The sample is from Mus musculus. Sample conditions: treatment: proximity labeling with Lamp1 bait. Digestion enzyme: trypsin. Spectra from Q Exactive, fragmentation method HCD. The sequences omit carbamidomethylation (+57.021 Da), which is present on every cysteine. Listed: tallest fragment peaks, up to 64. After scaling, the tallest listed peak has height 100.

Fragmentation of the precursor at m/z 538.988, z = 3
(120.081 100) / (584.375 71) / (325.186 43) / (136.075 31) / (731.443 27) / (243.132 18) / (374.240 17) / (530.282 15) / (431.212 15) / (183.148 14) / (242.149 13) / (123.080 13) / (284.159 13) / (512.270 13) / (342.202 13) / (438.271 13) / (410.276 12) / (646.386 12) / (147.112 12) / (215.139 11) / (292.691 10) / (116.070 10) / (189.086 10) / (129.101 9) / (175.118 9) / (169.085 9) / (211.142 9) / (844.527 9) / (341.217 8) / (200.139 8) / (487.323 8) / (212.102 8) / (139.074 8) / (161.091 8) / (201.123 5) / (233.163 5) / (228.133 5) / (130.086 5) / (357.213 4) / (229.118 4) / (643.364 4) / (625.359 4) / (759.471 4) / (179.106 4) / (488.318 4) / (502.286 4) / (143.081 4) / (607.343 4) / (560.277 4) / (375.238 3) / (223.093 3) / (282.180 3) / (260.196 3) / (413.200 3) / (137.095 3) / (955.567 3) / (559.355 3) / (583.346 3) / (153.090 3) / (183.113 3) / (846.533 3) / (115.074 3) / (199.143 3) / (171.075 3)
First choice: STLEVLQLFPINIK (confident, 99%)
Chemical formula: C76H127N17O21; Calculated mass: 1613.9392 Da; Matched intensity: 75%; Species: Mus musculus; Residues the ladder does not order: S1-T2, L3-E4
Fragment ions: [(120.081, "immonium F"), (129.101, "y1-H2O"), (130.086, "y1-NH3"), (147.112, "y1"), (161.091, "a2"), (171.075, "b2-H2O"), (183.148, "int(PI-CO)"), (189.086, "b2"), (200.139, "int(IN-CO)"), (201.123, "int(EV-CO)"), (211.142, "int(PI)"), (215.139, "int(TL)"), (228.133, "int(IN)"), (229.118, "int(EV)"), (242.149, "int(LQ)"), (243.132, "int(LE)"), (260.196, "y2"), (284.159, "b3-H2O"), (292.691, "y5^2"), (325.186, "int(PIN)"), (341.217, "int(VLQ)"), (342.202, "int(LEV)"), (357.213, "y3-NH3"), (374.240, "y3"), (413.200, "b4-H2O"), (431.212, "b4"), (438.271, "int(PINI)"), (487.323, "y4"), (502.286, "a5"), (512.270, "b5-H2O"), (530.282, "b5"), (584.375, "y5"), (625.359, "b6-H2O"), (643.364, "b6"), (731.443, "y6"), (844.527, "y7"), (955.567, "y8-NH3")]